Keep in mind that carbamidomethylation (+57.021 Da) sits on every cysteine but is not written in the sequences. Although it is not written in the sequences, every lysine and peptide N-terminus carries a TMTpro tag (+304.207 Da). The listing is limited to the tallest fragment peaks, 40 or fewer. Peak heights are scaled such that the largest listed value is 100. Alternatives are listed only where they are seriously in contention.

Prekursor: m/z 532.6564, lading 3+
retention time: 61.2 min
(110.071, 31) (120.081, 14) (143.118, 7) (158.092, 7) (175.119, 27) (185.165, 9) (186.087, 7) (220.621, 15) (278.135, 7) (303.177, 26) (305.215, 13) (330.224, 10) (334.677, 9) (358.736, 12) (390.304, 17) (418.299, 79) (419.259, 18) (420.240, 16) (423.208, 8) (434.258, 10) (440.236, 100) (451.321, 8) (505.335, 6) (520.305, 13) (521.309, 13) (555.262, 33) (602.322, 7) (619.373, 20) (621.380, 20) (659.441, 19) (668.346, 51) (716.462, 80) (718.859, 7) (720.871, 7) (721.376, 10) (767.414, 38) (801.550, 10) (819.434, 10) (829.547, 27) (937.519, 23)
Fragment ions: 175.119 (y1), 303.177 (y3), 440.236 (y4), 220.621 (y4^2+), 555.262 (y5), 278.135 (y5^2+), 668.346 (y6), 334.677 (y6^2+), 767.414 (y7), 937.519 (y9), 418.299 (b1), 659.441 (b3), 716.462 (b4), 829.547 (b5), 158.092 (y1-17), 423.208 (y4-17), 390.304 (a1), 801.550 (a5), 186.087 (internal-QG), 110.071 (Imm-H), 305.215 (tag ion)
Candidates: {"LIQGLVLDHGAR": "99%"}
Modified residues: only the fixed ones
Formula: C65[13C]7H123N19[15N]2O19
Monoisotopic mass: 1594.9480 Da
Bond coverage: 9 of 11
Precursor neutral mass: 1594.947 Da

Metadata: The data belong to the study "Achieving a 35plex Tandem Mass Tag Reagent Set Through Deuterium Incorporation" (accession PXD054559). The sample was obtained from Homo sapiens. Sample details: material: cells. Proteins were proteolysed with trypsin. MS2 fragmentation method: HCD.